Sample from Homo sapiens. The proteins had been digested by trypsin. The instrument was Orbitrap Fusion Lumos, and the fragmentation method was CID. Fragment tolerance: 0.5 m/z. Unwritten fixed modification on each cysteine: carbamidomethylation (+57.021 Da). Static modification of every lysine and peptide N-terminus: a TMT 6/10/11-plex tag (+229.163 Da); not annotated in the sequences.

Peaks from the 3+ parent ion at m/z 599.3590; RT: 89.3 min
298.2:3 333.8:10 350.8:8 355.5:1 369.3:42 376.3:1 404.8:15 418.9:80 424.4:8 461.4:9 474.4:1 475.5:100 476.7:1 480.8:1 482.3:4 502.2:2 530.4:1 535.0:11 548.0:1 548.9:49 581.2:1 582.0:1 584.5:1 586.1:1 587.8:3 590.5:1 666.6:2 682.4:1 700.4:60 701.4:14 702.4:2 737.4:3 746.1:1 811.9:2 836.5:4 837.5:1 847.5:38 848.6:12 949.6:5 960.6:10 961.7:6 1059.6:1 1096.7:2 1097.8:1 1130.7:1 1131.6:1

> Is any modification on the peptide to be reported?
No, nothing to report.

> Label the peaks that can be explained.
298.2 [b3^2]; 333.8 [b4^2]; 350.8 [y6^2]; 369.3 [b5^2]; 418.9 [b6^2]; 424.4 [y7^2]; 475.5 [b7^2]; 482.3 [b2]; 502.2 [y4]; 548.9 [b8^2]; 700.4 [y6]; 701.4 [y6 M+1]; 737.4 [b5]; 836.5 [b6]; 837.5 [b6 M+1]; 847.5 [y7]; 848.6 [y7 M+1]; 949.6 [b7]; 960.6 [y8]; 961.7 [y8 M+1]; 1130.7 [y10]

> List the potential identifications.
{"DHLAAVLFPTTLIR": "very strong, 99%"}